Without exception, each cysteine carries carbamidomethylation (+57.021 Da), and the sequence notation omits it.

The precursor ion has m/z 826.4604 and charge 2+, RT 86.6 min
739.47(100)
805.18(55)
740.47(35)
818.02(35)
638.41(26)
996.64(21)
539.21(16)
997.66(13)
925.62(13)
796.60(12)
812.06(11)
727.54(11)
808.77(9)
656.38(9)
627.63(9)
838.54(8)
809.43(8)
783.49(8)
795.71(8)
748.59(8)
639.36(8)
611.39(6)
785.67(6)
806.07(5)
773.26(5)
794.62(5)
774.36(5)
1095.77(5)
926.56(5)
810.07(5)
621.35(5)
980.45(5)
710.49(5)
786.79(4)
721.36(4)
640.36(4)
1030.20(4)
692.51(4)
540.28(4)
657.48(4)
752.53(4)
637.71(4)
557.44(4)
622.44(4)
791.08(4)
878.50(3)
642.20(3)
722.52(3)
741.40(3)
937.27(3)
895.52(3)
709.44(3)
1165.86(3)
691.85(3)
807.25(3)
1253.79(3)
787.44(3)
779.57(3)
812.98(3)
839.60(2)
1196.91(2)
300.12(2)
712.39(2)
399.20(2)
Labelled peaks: y7 739.47, y8 +V 838.54, y9 +S 925.62, y10 +A 996.64, y11 +V 1095.77, y13 +GT 1253.79, y13++ 627.63, y15++ +LE 748.59, b3 +[Carbamyl]-ILE 399.20, b5 +GT 557.44, b6 +V 656.38, b7 +A 727.54, b6-H2O 638.41, b7-H2O 709.44, b8-H2O 796.60, b9-H2O 895.52, b5-H2O or y11-H2O++ 539.21, b6 isotope 657.48, y7 isotope 740.47, y8 isotope 839.60, y9 isotope 926.56, y10 isotope 997.66
Proposed sequence: [Carbamyl]-ILEGTVASVPPQGGRK (high, 85%); else other (very low, 15%)
Formula: C71H122N22O23 | Monoisotopic mass: 1650.9053 Da | Backbone bonds with an ion: 7 of 15 | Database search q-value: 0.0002 | Source protein: ATP-dependent Clp protease ATP-binding subunit ClpX (clpX, P50866) | Position in protein: 211-226 | Measured neutral mass: 1650.906 Da | Residues the ladder does not order: L2-E3, G4-T5, P10-K16

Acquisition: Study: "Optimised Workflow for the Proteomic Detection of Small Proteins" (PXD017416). Material from Bacillus subtilis subsp. subtilis str. 168 was analysed. Sample details: strain: 168 trp+; material: cells; extract: Lys-C digest; method: LTQ Orbitrap Elite, CID. Peptides were fragmented with CID. Low-resolution MS/MS; allow 0.5 m/z on fragment masses.